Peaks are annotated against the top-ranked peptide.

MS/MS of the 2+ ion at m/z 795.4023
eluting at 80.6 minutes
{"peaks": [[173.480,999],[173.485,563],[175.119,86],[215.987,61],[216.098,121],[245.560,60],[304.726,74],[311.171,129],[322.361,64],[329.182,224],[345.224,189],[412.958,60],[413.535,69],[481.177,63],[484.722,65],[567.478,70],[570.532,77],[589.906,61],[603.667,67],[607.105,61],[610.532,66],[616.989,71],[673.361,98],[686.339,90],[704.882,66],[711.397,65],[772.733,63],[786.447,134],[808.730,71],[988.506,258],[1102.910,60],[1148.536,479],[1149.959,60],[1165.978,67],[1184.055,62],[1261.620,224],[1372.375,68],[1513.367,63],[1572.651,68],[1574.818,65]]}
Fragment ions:
ion	m/z
y1 +R	175.119
y3 +GI	345.224
y6 +NVD	673.361
y7 +L	786.447
y9 +SD	988.506
y10 +C[+57.0215]	1148.536
y11 +I	1261.620
b3 +ISQ	329.182
y12-H2O++	686.339
b3-H2O	311.171
Top hit: ISQIC[+57.0215]SDLNVDGIR
Certainty: 0.99
Modifications: carbamidomethylation on C5
Theoretical neutral mass: 1588.7879 Da
Backbone bonds with an ion: 7 of 13
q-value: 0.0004

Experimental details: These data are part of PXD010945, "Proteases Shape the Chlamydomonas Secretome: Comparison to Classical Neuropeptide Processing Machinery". The sample originates from Chlamydomonas reinhardtii. Recorded for this sample: material: soluble secretome of mating gametes; extract: SDS-PAGE gel slice, tryptic digest. Protein cleavage by trypsin. The mass spectrometer used was Orbitrap Fusion, with HCD as the fragmentation method.